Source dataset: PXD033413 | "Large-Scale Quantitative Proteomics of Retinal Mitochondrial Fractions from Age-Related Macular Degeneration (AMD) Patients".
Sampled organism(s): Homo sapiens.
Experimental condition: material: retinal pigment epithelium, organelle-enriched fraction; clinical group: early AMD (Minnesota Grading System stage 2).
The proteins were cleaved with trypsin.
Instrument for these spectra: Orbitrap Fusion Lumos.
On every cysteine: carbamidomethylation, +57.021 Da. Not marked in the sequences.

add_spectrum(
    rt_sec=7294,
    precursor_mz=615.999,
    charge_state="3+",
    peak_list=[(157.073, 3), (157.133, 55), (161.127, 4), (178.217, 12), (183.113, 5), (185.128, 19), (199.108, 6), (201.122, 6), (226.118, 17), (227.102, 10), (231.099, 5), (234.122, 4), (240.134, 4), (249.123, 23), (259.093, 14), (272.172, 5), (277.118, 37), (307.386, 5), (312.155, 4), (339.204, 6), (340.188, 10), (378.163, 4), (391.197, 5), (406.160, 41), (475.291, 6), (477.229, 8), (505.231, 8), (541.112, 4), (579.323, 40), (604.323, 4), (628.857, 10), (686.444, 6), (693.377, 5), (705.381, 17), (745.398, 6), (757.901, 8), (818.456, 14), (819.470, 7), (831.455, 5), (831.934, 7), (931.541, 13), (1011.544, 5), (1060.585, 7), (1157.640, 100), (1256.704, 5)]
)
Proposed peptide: ALFEEVPELLTEAEKK, 0.99
PTMs: none
Formula: C84H136N18O28
Theoretical neutral mass: 1844.9771 Da
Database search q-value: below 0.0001
Order not shown by the fragments: A1-L2, A13-K16
Fragment assignments: 1157.64 = y_10 | 157.13 = a_2 | 406.16 = internal FEE | 579.32 = y_10^2 | 277.12 = internal FE | 249.12 = internal FE-CO | 185.13 = b_2 | 705.38 = y_6 | 818.46 = y_7 | 259.09 = internal EE | 931.54 = y_8 | 340.19 = internal PEL | 628.86 = y_11^2 | 227.10 = internal PE | 757.90 = y_13^2 | 505.23 = internal FEEV | 1060.59 = y_9 | 199.11 = internal PE-CO | 475.29 = y_4 | 1256.70 = y_11 | 693.38 = y_12^2 | 231.10 = internal TE | 604.32 = y_5